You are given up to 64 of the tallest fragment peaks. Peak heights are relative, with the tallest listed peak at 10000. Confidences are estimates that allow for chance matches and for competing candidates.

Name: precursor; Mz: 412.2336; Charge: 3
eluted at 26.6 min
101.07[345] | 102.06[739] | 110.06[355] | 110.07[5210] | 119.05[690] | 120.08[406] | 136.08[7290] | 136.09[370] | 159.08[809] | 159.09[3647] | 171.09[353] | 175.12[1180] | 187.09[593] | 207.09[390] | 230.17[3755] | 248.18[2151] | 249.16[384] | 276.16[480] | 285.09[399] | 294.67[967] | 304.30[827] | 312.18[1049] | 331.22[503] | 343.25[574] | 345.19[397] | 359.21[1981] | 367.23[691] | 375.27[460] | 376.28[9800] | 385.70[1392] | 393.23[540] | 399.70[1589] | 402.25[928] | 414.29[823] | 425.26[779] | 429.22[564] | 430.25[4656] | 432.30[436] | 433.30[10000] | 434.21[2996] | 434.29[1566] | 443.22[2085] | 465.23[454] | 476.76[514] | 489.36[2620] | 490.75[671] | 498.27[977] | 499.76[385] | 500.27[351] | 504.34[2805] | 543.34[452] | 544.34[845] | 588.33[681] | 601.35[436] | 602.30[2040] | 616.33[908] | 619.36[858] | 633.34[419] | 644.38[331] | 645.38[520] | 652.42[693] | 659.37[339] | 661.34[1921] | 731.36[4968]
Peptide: (tmt)-EAWDAGK(tmt), probability 0.99
Calculated mass: 1233.6759 Da | Matched intensity: 47% | Bond coverage: 6 of 6 | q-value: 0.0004
Peaks accounted for: 433.30: y2+, 376.28: y1+, 731.36: b4+, 430.25: b2+, 230.17: intact tag, 159.09: Imm-W, 504.34: y3+, 359.21: b1+, 402.25: a2+, 616.33: b3+, 619.36: y4+, 102.06: Imm-E, 588.33: a3+, 331.22: a1+, 601.35: y4-H2O+

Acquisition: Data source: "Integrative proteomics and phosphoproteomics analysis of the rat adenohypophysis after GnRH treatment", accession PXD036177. Material from Rattus norvegicus was analysed. Sample conditions: material: adenohypophysis; multiplexed conditions: negative control and GnRH (gonadorelin) treated. enzyme=trypsin. Tandem mass spectra were obtained on Q Exactive HF by means of HCD fragmentation.